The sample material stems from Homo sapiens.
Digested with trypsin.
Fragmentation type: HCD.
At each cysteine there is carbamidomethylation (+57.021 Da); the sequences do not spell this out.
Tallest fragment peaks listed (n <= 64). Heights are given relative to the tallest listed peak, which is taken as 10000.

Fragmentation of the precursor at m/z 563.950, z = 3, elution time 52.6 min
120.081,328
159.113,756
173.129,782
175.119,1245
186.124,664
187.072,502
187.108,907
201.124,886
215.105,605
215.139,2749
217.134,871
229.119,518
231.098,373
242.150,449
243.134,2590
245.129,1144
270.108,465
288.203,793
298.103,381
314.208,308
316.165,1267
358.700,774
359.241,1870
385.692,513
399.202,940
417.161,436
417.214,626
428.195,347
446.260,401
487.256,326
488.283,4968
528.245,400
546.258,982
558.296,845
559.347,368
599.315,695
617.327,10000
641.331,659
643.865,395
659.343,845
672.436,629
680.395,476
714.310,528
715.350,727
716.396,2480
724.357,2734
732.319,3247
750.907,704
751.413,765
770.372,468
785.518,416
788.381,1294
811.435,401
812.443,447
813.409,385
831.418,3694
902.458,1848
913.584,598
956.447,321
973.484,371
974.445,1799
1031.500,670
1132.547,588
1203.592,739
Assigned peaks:
y1	175.119
y2	288.203
y3	359.241
y4	488.283
y5	617.327
y6	716.396
y6(2+)	358.700
y7	831.418
y8	902.458
y9	1031.500
y10	1132.547
y11	1203.592
y13(2+)	724.357
b2	243.134
b4	487.256
b5	558.296
b6	659.343
b7	788.381
b9	974.445
y5-H2O	599.315
y7-H2O	813.409
y13-H2O(2+)	715.350
b6-H2O	641.331
b7-H2O	770.372
b9-H2O	956.447
a2	215.139
int. AD	187.072
int. DV-CO	187.108
int. VE-CO	201.124
int. DV	215.105
int. PF-CO	217.134
int. VE	229.119
int. TE	231.098
int. PF	245.129
int. PFA	316.165
int. TEAD	417.161
int. PFAT	417.214
int. PFATE	546.258
imm. F	120.081
Best candidate: LQ[+0.9840]PFATEADVEEALR (confidence 0.99)
Mods: deamidation on Q2
Monoisotopic mass: 1688.8257 Da
Matched intensity: 78%
Backbone bonds with an ion: 12 of 14
Protein match: DNA replication licensing factor MCM5 (MCM5, P33992)
Residues whose order the peaks leave open: L1-Q2, P3-F4